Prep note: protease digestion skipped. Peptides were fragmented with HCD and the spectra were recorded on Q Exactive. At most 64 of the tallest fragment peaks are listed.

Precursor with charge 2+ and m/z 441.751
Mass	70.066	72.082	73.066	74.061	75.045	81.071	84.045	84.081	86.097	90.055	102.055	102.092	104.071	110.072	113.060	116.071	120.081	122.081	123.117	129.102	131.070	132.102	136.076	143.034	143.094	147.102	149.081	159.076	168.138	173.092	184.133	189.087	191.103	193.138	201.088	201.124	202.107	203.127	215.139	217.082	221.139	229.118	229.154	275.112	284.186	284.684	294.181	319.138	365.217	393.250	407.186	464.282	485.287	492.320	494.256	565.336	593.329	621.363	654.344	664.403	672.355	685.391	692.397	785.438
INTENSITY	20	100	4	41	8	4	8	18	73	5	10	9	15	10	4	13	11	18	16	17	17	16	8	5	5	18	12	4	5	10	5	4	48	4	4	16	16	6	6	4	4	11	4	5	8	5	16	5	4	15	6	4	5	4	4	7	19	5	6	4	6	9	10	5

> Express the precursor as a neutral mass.
Subtract 1.00728 from the m/z and multiply the result by 2: 881.487 Da.

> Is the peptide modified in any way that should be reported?
No, nothing to report.

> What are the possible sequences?
VEAPPVVTA
Match probability: 99%

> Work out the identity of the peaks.
70.066 → imm P
72.082 → imm V
74.061 → imm T
84.045 → imm E-18
90.055 → y1
102.055 → imm E
173.092 → y2-18
191.103 → y2
201.124 → a2
229.118 → b2
294.181 → internal PPV
365.217 → internal APPV
393.250 → internal PPVV
494.256 → b5
565.336 → y6-18
593.329 → b6
664.403 → a7
692.397 → b7